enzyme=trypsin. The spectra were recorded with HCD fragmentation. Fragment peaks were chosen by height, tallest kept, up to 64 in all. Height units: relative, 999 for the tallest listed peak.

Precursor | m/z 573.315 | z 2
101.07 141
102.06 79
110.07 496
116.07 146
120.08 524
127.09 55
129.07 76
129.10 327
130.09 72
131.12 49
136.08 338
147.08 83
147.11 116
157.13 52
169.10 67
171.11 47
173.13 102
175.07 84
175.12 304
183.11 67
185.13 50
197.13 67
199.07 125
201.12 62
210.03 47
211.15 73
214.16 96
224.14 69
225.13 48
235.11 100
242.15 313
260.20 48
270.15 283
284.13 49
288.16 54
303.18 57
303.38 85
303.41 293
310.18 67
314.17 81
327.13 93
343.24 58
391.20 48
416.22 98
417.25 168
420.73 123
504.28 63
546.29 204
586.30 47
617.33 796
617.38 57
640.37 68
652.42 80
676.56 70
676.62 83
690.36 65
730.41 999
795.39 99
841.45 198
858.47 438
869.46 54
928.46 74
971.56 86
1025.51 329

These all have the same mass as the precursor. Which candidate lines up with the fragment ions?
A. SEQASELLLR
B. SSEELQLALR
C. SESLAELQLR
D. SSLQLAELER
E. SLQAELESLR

D, namely SSLQLAELER. b and y ions matched: 1 for A, 3 for B, 1 for C, 10 for D and 3 for E.

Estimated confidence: high, 99%
Explained peaks: 101.07 (imm Q), 102.06 (imm E), 147.08 (a2), 157.13 (int. LA-CO), 173.13 (int. SL-CO), 175.07 (b2), 175.12 (y1), 183.11 (int. SL-H2O), 185.13 (int. LA), 201.12 (int. SL), 214.16 (int. LQ-CO), 242.15 (int. LQ), 270.15 (b3-H2O), 288.16 (b3), 314.17 (int. LAE), 416.22 (b4), 417.25 (y3), 420.73 (y7-H2O 2+), 546.29 (y4), 617.33 (y5), 730.41 (y6), 841.45 (y7-NH3), 858.47 (y7), 971.56 (y8)